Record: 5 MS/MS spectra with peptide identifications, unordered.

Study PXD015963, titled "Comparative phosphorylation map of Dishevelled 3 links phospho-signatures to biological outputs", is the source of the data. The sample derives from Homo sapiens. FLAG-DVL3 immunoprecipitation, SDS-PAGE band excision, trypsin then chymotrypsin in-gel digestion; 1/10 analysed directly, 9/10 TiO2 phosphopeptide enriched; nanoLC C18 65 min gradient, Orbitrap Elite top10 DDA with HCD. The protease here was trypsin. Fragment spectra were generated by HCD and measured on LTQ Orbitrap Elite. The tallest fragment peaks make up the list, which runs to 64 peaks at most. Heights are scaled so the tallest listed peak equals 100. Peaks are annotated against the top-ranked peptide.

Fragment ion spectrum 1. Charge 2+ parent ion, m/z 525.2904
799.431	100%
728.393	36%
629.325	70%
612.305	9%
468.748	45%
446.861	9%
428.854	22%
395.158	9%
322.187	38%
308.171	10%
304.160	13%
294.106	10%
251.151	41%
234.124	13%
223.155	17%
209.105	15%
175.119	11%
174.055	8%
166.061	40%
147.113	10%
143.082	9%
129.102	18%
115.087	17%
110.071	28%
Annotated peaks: imm(H) 110.071, y1+ 175.119, internal HA 209.105, a2+ 223.155, b2+ 251.151, y2+ 304.160, internal HAV 308.171, b3+ 322.187, y8++ 468.748, y5+ 629.325, y6+ 728.393, y7+ 799.431
Putative peptide: IHAVPVEER
How sure: near certain
Next best: none in contention
Protein: Heterogeneous nuclear ribonucleoprotein U-like protein 2 (HNRNPUL2, Q1KMD3) | Location: 431-439 | Peptide ends: one end was not made by the enzyme

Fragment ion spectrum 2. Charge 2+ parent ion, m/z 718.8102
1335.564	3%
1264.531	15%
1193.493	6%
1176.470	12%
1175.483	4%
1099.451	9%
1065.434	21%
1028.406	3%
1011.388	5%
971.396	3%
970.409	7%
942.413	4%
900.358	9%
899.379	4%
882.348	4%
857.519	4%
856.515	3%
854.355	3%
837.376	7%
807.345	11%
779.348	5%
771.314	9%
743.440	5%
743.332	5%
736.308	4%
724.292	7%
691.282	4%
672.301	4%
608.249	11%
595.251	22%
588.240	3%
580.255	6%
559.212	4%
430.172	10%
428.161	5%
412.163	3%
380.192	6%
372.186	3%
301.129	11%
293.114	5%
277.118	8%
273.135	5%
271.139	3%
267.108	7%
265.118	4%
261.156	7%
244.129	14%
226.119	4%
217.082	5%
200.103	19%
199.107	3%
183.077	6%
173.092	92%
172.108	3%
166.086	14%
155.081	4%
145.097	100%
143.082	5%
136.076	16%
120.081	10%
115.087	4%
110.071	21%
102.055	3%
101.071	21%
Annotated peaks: imm(Q) 101.071, imm(E) 102.055, imm(H) 110.071, internal AA-CO 115.087, imm(F) 120.081, imm(Y) 136.076, internal AA 143.082, a2+ 145.097, b2-H2O+ 155.081, y1+ 166.086, internal AQ-CO 172.108, b2+ 173.092, internal AQ 200.103, b3-H2O+ 226.119, b3+ 244.129, internal YE-CO 265.118, internal EH 267.108, internal AAQ 271.139, internal HY-CO 273.135, y2-H2O+ 277.118, internal YE 293.114, internal HY 301.129, b4+ 372.186, internal LEH 380.192, internal EHY-H2O 412.163, internal AQC[+125.0477] 428.161, internal EHY 430.172, internal EHYE 559.212, y8-H2O++ 588.240, y4+ 595.251, internal C[+125.0477]LEH 608.249, y5+ 724.292, y6+ 837.376, y7+ 1065.434, y8-H2O+ 1175.483, y8-NH3+ 1176.470, y8+ 1193.493, y9+ 1264.531, y10+ 1335.564
Putative peptide: TAAQC[+125.0477]LEHYEF
How sure: very likely
Next best: none in contention
Protein: Cell division cycle 5-like protein (CDC5L, Q99459) | Location: 92-102

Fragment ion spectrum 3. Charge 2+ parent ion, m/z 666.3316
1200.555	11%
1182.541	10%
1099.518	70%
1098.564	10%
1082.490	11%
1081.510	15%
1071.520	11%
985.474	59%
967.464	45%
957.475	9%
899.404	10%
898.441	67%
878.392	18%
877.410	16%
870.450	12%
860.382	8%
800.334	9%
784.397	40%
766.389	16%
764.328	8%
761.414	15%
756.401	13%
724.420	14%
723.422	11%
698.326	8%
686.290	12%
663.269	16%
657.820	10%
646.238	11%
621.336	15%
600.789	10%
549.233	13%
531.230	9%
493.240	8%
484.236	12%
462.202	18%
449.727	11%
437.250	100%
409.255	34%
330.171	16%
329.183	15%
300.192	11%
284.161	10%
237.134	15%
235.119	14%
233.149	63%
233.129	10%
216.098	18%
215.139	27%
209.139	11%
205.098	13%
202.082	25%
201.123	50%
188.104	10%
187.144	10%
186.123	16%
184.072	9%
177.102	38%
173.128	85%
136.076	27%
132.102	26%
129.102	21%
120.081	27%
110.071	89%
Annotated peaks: imm(H) 110.071, y1+ 132.102, imm(Y) 136.076, a2+ 173.128, internal NS-H2O 184.072, internal NT-CO 188.104, b2+ 201.123, internal NS 202.082, internal VH-CO 209.139, y2-H2O+ 215.139, internal NT 216.098, y2+ 233.149, internal HP 235.119, internal VH 237.134, b3+ 300.192, y3-H2O+ 329.183, a4+ 409.255, b4+ 437.250, b8++ 449.727, b9-H2O++ 484.236, b9++ 493.240, internal PSYNS 549.233, b11++ 600.789, b6+ 621.336, precursor-NH3++ 657.820, internal PSYNSN 663.269, a7+ 756.401, b7-H2O+ 766.389, b7+ 784.397, a8+ 870.450, y8-H2O+ 877.410, y8-NH3+ 878.392, b8+ 898.441, a9+ 957.475, b9-H2O+ 967.464, b9+ 985.474, a10+ 1071.520, b10-H2O+ 1081.510, b10-NH3+ 1082.490, b10+ 1099.518, b11+ 1200.555
Putative peptide: SIVHPSYNSNTL
How sure: near certain
Next best: none in contention
Protein: Serine protease 1 (PRSS1, P00760) | Location: 93-104 | Peptide ends: one end was not made by the enzyme

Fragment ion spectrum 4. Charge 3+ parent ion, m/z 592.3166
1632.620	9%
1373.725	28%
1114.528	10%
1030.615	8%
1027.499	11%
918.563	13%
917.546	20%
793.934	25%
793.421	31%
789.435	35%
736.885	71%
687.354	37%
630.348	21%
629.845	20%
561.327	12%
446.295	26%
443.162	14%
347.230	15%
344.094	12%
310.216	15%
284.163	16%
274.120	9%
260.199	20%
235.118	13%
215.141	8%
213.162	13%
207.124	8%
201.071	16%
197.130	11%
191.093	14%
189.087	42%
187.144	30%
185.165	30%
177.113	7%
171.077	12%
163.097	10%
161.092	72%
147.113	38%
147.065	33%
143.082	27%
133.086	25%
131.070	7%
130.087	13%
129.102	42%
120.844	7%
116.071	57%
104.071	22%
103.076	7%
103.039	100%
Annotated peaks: y1-H2O+ 129.102, y1-NH3+ 130.087, y1+ 147.113, a2+ 161.092, b2-H2O+ 171.077, internal IV-CO 185.165, b2+ 189.087, internal IV 213.162, y4-NH3++ 215.141, y2+ 260.199, b3-H2O+ 284.163, internal DC[+125.0477] 344.094, y3+ 347.230, internal VDC[+125.0477] 443.162, y4+ 446.295, y5+ 561.327, y10++ 629.845, y10++ isotope 630.348, y11++ 687.354, y12++ 736.885, y7+ 789.435, y13++ 793.421, y8+ 917.546, y9+ 1030.615, y11+ 1373.725
Putative peptide: STIVDC[+125.0477]LKDLDVSIK as its M+1 isotope
How sure: very likely
Next best: none in contention
Protein: AP-1 complex subunit gamma-1 (AP1G1, O43747) | Location: 348-362

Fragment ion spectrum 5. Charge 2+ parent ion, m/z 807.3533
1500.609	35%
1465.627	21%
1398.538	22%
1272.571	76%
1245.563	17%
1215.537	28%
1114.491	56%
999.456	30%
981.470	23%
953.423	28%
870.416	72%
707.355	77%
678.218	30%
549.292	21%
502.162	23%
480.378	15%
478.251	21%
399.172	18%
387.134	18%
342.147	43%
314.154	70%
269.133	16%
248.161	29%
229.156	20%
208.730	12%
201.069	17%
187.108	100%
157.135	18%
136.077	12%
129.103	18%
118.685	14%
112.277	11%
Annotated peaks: y1-H2O+ 129.103, imm(Y) 136.077, y2+ 248.161, a2+ 314.154, b2+ 342.147, internal C[+125.0477]GT 387.134, b3+ 399.172, y4+ 478.251, internal C[+125.0477]GTD 502.162, y5+ 549.292, y7+ 707.355, y8+ 870.416, y9-H2O+ 981.470, y9+ 999.456, y10+ 1114.491, y11+ 1215.537, y12+ 1272.571, y13+ 1500.609
Putative peptide: LC[+125.0477]GTDEYGTATETK
How sure: very likely
Next best: none in contention
Protein: Methionine--tRNA ligase, cytoplasmic (MARS1, P56192) | Location: 308-321